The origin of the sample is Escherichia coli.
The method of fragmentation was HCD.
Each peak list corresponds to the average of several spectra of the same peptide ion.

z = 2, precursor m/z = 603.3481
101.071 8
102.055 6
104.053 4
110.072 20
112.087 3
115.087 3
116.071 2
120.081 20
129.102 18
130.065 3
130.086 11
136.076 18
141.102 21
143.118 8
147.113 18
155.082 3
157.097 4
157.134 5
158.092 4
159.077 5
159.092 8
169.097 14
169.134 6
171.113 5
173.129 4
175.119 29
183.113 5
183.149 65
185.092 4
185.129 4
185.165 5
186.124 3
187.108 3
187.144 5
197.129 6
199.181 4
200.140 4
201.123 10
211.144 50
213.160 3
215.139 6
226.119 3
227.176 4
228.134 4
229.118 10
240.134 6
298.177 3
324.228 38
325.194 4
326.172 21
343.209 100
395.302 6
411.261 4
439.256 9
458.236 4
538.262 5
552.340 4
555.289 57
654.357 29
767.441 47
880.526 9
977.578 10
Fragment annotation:
m/z 175.12: y1 +R
m/z 343.21: y3 +PA
m/z 458.24: y4 +D
m/z 555.29: y5 +P
m/z 654.36: y6 +V
m/z 767.44: y7 +L
m/z 880.53: y8 +I
m/z 977.58: y9 +P
m/z 229.12: b2 +ID
m/z 326.17: b3 +P
m/z 439.26: b4 +I
m/z 552.34: b5 +L
m/z 158.09: y1-NH3
m/z 325.19: y3-H2O
m/z 538.26: y5-NH3
m/z 201.12: a2
m/z 298.18: a3
m/z 411.26: a4
m/z 141.10: internal PA-CO
m/z 169.10: internal PA
m/z 169.13: internal VP-CO
m/z 183.15: internal PI-CO
m/z 185.17: internal LV-CO
m/z 197.13: internal VP
m/z 199.18: internal IL-CO
m/z 211.14: internal PI
m/z 213.16: internal LV
m/z 227.18: internal IL
m/z 324.23: internal PIL
m/z 112.09: imm R-NH3
ID: IDPILVPDPAR (secure)
Bonds covered: 8 of 10 | Source protein: UDP-N-acetylmuramate--L-alanine ligase (murC, P17952) | Protein positions: 435-445 | Organism: Escherichia coli | Order taken from the database: I1-D2, P9-A10